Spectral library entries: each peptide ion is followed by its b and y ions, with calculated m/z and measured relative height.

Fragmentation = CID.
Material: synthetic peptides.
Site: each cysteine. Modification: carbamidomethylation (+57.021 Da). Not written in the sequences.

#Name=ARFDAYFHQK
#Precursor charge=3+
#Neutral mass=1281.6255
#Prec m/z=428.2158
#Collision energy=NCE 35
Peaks
"138.089","3" [y2(2+)]
"147.113","34" [y1]
"206.619","139" [y3(2+)]
"228.146","29" [b2]
"245.624","41" [b4(2+)]
"275.171","151" [y2]
"280.153","285" [y4(2+)]
"281.143","45" [b5(2+)]
"361.685","321" [y5(2+)]
"362.674","72" [b6(2+)]
"375.214","15" [b3]
"397.203","697" [y6(2+)]
"412.230","551" [y3]
"436.208","7" [b7(2+)]
"490.241","807" [b4]
"504.738","243" [b8(2+)]
"528.251","44" [y8(2+)]
"559.299","854" [y4]
"561.278","1000" [b5]
"568.767","173" [b9(2+)]
"606.301","8" [y9(2+)]
"722.362","106" [y5]
"724.341","388" [b6]
"793.399","3" [y6]
"871.410","121" [b7]
"1008.469","6" [b8]
"1055.495","2" [y8]

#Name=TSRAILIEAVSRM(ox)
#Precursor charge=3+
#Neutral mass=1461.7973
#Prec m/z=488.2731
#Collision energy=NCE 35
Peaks
"166.053","92" [y1]
"173.098","16" [b3(2+)]
"189.087","2" [b2]
"205.097","4" [y3(2+)]
"254.631","33" [y4(2+)]
"265.158","4" [b5(2+)]
"290.150","33" [y5(2+)]
"322.154","100" [y2]
"345.188","7" [b3]
"354.671","65" [y6(2+)]
"378.242","105" [b7(2+)]
"409.186","319" [y3]
"411.213","100" [y7(2+)]
"416.225","8" [b4]
"442.764","288" [b8(2+)]
"508.255","289" [y4]
"524.297","11" [y9(2+)]
"527.816","220" [b10(2+)]
"529.309","31" [b5]
"559.816","5" [y10(2+)]
"571.332","108" [b11(2+)]
"579.292","234" [y5]
"637.866","7" [y11(2+)]
"642.393","89" [b6]
"649.383","1000" [b12(2+)]
"681.382","9" [y12(2+)]
"708.334","127" [y6]
"755.477","101" [b7]
"821.419","6" [y7]
"884.520","40" [b8]
"934.503","2" [y8]
"955.557","29" [b9]

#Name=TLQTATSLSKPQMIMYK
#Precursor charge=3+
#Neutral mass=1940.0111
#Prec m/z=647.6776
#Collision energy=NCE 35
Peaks
"215.139","71" [b2]
"221.112","6" [y3(2+)]
"310.176","2" [y2]
"343.174","26" [y5(2+)]
"343.198","26" [b3]
"407.204","5" [y6(2+)]
"441.217","16" [y3]
"444.245","36" [b4]
"455.730","36" [y7(2+)]
"515.282","42" [b5]
"516.290","44" [b10(2+)]
"519.777","74" [y8(2+)]
"554.301","113" [y4]
"563.293","83" [y9(2+)]
"564.817","67" [b11(2+)]
"616.330","59" [b6]
"619.835","189" [y10(2+)]
"663.351","48" [y11(2+)]
"685.341","17" [y5]
"694.366","11" [b13(2+)]
"703.362","16" [b7]
"713.875","251" [y12(2+)]
"749.394","110" [y13(2+)]
"750.908","31" [b14(2+)]
"799.918","383" [y14(2+)]
"813.400","24" [y6]
"816.428","14" [b15(2+)]
"816.446","14" [b8]
"863.947","1000" [y15(2+)]
"903.478","23" [b9]
"910.453","46" [y7]
"920.489","14" [y16(2+)]
"1031.573","4" [b10]
"1038.547","7" [y8]
"1125.579","8" [y9]
"1128.626","4" [b11]

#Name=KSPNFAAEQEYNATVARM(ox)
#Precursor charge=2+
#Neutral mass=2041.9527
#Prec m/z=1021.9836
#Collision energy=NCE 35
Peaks
"313.187","2" [b3]
"322.154","28" [y2]
"393.191","168" [y3]
"427.230","19" [b4]
"487.241","10" [b9(2+)]
"492.260","90" [y4]
"574.298","36" [b5]
"593.308","160" [y5]
"633.293","2" [b11(2+)]
"645.336","59" [b6]
"664.301","132" [y11(2+)]
"664.345","132" [y6]
"690.315","4" [b12(2+)]
"716.373","94" [b7]
"735.338","11" [y13(2+)]
"776.357","16" [b14(2+)]
"778.388","213" [y7]
"808.872","42" [y14(2+)]
"845.415","219" [b8]
"861.410","5" [b16(2+)]
"865.894","17" [y15(2+)]
"914.420","1000" [y16(2+)]
"939.461","539" [b17(2+)]
"941.451","369" [y8]
"957.936","187" [y17(2+)]
"973.474","115" [b9]
"1070.494","257" [y9]
"1102.516","142" [b10]
"1198.552","354" [y10]
"1265.580","104" [b11]
"1327.595","307" [y11]
"1379.623","52" [b12]
"1398.632","359" [y12]
"1450.660","50" [b13]
"1469.669","269" [y13]
"1551.707","42" [b14]
"1616.737","92" [y14]
"1650.776","71" [b15]
"1721.813","23" [b16]
"1730.780","22" [y15]
"1827.833","45" [y16]
"1877.914","1" [b17]
"1914.865","10" [y17]

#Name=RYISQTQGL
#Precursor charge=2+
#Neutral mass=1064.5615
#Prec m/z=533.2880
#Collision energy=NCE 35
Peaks
"189.123","301" [y2]
"317.182","179" [y3]
"320.172","62" [b2]
"324.677","4" [b5(2+)]
"375.201","132" [b6(2+)]
"418.230","394" [y4]
"433.256","701" [b3]
"439.230","207" [b7(2+)]
"467.741","658" [b8(2+)]
"520.288","143" [b4]
"546.288","62" [y5]
"633.320","441" [y6]
"648.346","677" [b5]
"746.404","51" [y7]
"749.394","429" [b6]
"877.453","1000" [b7]
"909.468","1" [y8]
"934.474","160" [b8]

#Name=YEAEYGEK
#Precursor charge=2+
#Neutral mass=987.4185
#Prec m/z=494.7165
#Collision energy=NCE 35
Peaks
"147.113","6" [y1]
"276.155","18" [y2]
"293.113","394" [b2]
"333.177","35" [y3]
"348.664","1" [y6(2+)]
"364.150","63" [b3]
"413.185","1" [y7(2+)]
"625.283","71" [y5]
"656.256","8" [b5]
"696.320","1000" [y6]
"713.278","4" [b6]
"825.362","67" [y7]
"842.320","15" [b7]